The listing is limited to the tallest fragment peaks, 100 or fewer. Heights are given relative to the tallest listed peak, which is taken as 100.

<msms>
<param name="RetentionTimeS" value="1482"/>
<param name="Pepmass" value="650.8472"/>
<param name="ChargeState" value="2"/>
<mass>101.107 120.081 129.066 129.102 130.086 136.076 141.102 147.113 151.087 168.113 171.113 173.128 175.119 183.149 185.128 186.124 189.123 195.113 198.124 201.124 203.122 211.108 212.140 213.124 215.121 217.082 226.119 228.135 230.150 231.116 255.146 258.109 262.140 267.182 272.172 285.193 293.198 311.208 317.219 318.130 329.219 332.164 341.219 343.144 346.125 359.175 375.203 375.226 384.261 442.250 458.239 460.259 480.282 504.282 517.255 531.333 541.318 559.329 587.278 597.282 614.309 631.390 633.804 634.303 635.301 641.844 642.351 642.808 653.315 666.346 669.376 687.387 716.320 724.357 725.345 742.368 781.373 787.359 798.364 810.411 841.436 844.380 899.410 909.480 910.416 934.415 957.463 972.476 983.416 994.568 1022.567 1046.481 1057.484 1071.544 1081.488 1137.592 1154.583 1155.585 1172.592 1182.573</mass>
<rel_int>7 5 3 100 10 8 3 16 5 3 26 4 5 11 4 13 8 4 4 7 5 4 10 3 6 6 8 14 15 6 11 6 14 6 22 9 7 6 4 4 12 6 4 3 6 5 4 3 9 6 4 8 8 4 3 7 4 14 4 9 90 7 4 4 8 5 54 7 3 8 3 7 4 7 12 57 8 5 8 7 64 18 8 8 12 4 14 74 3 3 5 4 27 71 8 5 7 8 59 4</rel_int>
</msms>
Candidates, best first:
  KTVMVQPNMPR (0.99)
Modifications: none | Formula: C55H97N17O15S2 | Precursor error: +0.5 ppm | Explained intensity: 53% | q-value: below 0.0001 | Precursor neutral mass: 1299.680 Da | Order taken from the database: N8-M9
What each peak is: a1 = 101.107, internal-TV-28 = 173.128, y1 = 175.119, internal-QP-28 = 198.124, internal-TV = 201.124, internal-VM-28 = 203.122, b2-18 = 212.140, b2-17 = 213.124, internal-QP = 226.119, internal-VQ = 228.135, b2 = 230.150, internal-VM = 231.116, y2-17 = 255.146, y2 = 272.172, b3-18 = 311.208, b3 = 329.219, internal-TVM = 332.164, internal-PNM = 343.144, internal-MVQ = 359.175, b4-18 = 442.250, b4 = 460.259, y4 = 517.255, a5 = 531.333, b5-18 = 541.318, b5 = 559.329, y5-17 = 597.282, y5 = 614.309, precursor-18(2+) = 641.844, b6-18 = 669.376, b6 = 687.387, y6-17 = 725.345, y6 = 742.368, y7 = 841.436, y8 = 972.476, y9 = 1071.544, y10-18 = 1154.583, y10-18 13C = 1155.585, y10 = 1172.592

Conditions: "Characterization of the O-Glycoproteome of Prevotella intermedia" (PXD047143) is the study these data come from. The sample originates from Prevotella intermedia ATCC 25611 = DSM 20706. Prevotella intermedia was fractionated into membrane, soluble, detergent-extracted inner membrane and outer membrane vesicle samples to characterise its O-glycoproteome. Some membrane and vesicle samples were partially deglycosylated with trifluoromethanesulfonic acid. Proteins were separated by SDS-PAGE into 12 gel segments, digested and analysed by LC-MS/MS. Sample conditions: strain: ATCC 25611. Protein digestion was performed with trypsin. Instrument of acquisition: Orbitrap Fusion Lumos.